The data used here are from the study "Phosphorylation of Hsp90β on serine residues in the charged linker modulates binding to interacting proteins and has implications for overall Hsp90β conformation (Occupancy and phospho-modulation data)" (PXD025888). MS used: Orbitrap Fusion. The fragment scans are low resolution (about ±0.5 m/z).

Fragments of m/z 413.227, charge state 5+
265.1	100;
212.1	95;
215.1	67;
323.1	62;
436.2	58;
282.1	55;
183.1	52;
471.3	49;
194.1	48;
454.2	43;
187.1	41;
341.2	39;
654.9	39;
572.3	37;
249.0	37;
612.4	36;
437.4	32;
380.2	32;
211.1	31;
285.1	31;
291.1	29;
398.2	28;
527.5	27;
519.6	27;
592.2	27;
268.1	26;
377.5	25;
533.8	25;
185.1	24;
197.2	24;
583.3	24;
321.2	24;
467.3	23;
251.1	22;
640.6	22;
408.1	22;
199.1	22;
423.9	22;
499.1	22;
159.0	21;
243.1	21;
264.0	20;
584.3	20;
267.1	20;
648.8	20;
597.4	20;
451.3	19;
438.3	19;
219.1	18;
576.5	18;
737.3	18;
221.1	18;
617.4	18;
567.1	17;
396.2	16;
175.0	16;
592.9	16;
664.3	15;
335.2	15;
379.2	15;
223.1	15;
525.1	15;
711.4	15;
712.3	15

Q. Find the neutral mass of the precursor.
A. (m/z − 1.00728) × 5 = 2061.099 Da.

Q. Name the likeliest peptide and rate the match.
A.
- DR[Label:13C(6)15N(4)]PGK[Label:13C(6)15N(2)]PLFHLEHYIEGK[Label:13C(6)15N(2)] (very strong, 99%)

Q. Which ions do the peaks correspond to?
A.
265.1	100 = b(2)-NH3;
212.1	95 = y(2);
215.1	67 = n/a;
323.1	62 = n/a;
436.2	58 = b(4);
282.1	55 = b(2);
183.1	52 = n/a;
471.3	49 = n/a;
194.1	48 = y(2)-H2O;
454.2	43 = y(4);
187.1	41 = n/a;
341.2	39 = y(3);
654.9	39 = b(11)^2;
572.3	37 = b(5);
249.0	37 = n/a;
612.4	36 = n/a;
437.4	32 = n/a;
380.2	32 = n/a;
211.1	31 = n/a;
285.1	31 = n/a;
291.1	29 = n/a;
398.2	28 = n/a;
527.5	27 = n/a;
519.6	27 = n/a;
592.2	27 = n/a;
268.1	26 = n/a;
377.5	25 = n/a;
533.8	25 = b(9)^2;
185.1	24 = n/a;
197.2	24 = n/a;
583.3	24 = n/a;
321.2	24 = n/a;
467.3	23 = n/a;
251.1	22 = n/a;
640.6	22 = n/a;
408.1	22 = n/a;
199.1	22 = n/a;
423.9	22 = n/a;
499.1	22 = n/a;
159.0	21 = n/a;
243.1	21 = n/a;
264.0	20 = n/a;
584.3	20 = n/a;
267.1	20 = n/a;
648.8	20 = n/a;
597.4	20 = n/a;
451.3	19 = n/a;
438.3	19 = n/a;
219.1	18 = n/a;
576.5	18 = n/a;
737.3	18 = n/a;
221.1	18 = n/a;
617.4	18 = y(5);
567.1	17 = n/a;
396.2	16 = n/a;
175.0	16 = n/a;
592.9	16 = n/a;
664.3	15 = n/a;
335.2	15 = b(6)^2;
379.2	15 = b(3);
223.1	15 = n/a;
525.1	15 = n/a;
711.4	15 = n/a;
712.3	15 = n/a

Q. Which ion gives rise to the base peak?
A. That peak, m/z 265.1, is b(2)-NH3: the first 2 residues (DR), charge 1+ after loss of ammonia.

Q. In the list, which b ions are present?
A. b2, b3, b4, b5, b6, b9 and b11.